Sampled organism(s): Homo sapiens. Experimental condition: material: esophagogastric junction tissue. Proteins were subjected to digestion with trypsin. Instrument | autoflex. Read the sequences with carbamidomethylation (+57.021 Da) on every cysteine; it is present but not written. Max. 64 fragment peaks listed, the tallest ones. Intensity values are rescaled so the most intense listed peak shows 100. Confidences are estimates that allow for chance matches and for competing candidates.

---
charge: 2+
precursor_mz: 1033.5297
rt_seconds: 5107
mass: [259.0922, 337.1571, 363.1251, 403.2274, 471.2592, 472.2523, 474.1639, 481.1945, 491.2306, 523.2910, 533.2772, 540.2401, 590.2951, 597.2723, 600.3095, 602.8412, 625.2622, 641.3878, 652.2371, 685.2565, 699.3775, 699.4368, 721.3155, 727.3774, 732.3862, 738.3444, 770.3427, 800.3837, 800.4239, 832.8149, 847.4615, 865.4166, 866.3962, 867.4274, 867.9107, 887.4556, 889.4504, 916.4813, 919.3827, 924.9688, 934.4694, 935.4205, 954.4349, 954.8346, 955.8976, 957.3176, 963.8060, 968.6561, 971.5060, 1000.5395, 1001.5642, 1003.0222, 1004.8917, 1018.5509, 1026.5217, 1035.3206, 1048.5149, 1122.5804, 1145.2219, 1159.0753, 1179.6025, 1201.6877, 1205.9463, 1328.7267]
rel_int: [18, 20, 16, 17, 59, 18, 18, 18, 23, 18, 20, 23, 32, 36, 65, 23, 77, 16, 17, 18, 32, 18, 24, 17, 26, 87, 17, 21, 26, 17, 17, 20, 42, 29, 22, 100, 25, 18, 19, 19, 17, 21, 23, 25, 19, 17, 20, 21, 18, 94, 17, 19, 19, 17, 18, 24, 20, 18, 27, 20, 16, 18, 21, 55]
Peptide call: YAENFIQSIISTVEPAQR
Est. probability: 99%
Competing matches: -
Modifications: none | Theoretical neutral mass: 2065.0480 Da | Mass error: -1.5 ppm | Precursor neutral mass: 2065.045 Da | Cleavage: one end was not made by the enzyme | Order not fixed by the main ion series: Y1-A2, E3-F5, S8-I9, E14-R18
Assigned peaks: 600.3095 y5, 625.2622 b5, 699.3775 y6, 721.3155 b6-NH3, 738.3444 b6, 800.4239 y7, 866.3962 b7, 887.4556 y8, 916.4813 y16++, 935.4205 b8-H2O, 1000.5395 y9, 1048.5149 b9-H2O, 1179.6025 b10, 1328.7267 y12